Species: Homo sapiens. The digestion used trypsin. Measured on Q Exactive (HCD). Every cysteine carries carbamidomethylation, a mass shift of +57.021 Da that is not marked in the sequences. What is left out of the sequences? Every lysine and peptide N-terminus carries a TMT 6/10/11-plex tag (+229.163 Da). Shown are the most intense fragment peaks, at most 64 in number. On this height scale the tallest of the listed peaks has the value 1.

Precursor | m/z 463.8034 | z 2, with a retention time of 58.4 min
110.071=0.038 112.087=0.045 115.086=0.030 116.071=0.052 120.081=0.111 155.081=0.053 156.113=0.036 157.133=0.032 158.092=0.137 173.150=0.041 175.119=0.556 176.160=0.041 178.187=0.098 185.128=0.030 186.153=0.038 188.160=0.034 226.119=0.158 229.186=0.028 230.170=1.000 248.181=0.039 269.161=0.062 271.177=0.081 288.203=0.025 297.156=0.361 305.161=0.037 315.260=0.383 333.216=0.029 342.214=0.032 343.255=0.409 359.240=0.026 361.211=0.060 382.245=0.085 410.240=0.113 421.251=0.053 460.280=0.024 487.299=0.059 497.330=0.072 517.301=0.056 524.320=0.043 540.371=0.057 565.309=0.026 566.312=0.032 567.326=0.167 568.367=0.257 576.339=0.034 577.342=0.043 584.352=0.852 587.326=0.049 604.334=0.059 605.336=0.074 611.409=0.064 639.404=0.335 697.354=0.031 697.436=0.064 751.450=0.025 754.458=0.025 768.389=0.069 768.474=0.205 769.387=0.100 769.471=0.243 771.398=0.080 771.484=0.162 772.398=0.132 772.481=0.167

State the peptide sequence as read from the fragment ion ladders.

For the precursor at m/z 463.8034 in charge state 2+, the neutral mass is 925.592 Da.

y ions in order from the C-terminus, measured from water plus a proton (19.018):
y1 175.119: +156.101 = R
y2 288.203: +113.084 = L/I
y3 359.240: +71.037 = A
y? 487.299: +128.059 = a gap, perhaps Q, or A + G
y? 584.352: +97.053 = P
Going from the last y ion to the whole peptide (MH+): 342.25 = L/I with the terminal +229.16

b series, N-terminal end first, starting from the mass of a proton (1.007):
b1 343.255: +342.248 = L/I with the terminal +229.16
b3 497.330: +154.075 = a gap, perhaps G + P
b4 568.367: +71.037 = A
b5 639.404: +71.037 = A
Beyond the last b ion, up to the whole peptide (MH+, less water): 269.18 = a gap, perhaps L/I + R

Between the cleavages of b 497.330 and y 487.299, by the precursor mass: 57.02 = G

Assigned peptide IPGAAIR, theoretical mass 925.591 Da. The ladders do not distinguish L from I.

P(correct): 0.98
Peak identities:
112.087	immonium R-NH3
155.081	internal PG
157.133	internal AI-CO
158.092	y1-NH3
175.119	y1
185.128	internal AI
226.119	internal PGA
230.170	tag ion
271.177	y2-NH3
288.203	y2
297.156	internal PGAA
315.260	a1
342.214	y3-NH3
343.255	b1
359.240	y3
410.240	internal PGAAI
487.299	y5
497.330	b3
540.371	a4
567.326	y6-NH3
568.367	b4
584.352	y6
611.409	a5
639.404	b5